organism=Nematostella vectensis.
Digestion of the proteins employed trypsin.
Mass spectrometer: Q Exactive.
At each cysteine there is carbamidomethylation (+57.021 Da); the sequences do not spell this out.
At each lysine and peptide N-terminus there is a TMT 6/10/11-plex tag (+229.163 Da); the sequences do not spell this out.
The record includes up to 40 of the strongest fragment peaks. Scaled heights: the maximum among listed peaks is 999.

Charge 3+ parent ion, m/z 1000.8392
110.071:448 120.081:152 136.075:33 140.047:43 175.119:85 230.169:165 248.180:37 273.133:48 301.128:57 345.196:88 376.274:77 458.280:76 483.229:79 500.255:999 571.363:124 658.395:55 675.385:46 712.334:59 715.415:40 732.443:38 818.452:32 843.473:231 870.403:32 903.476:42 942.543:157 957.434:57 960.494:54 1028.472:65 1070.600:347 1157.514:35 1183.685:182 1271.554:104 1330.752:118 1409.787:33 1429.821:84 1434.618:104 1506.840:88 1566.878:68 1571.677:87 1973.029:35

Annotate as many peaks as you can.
{"y1 +R": 175.119, "y4 +PNN": 500.255, "y6 +PD": 712.334, "y8 +SA": 870.403, "y9 +S": 957.434, "y10 +A": 1028.472, "y11 +E": 1157.514, "y12 +N": 1271.554, "y13 +Y": 1434.618, "y14 +H": 1571.677, "b1 +D": 345.196, "b2 +L": 458.280, "b3 +L": 571.363, "b4 +S": 658.395, "b5 +G": 715.415, "b6 +Q": 843.473, "b7 +V": 942.543, "b9 +GA": 1070.600, "b10 +L": 1183.685, "b11 +F": 1330.752, "b12 +V": 1429.821, "b13 +H": 1566.878, "b16 +YNE": 1973.029, "y4-NH3": 483.229, "int HY-CO": 273.133, "int HY": 301.128, "Imm-H": 110.071, "Imm-F": 120.081, "Imm-Y": 136.075, "tag ion": 230.169}

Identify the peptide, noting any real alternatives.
{"DLLSGQVGALFVHYNEASSAPDPNNR": "confident"}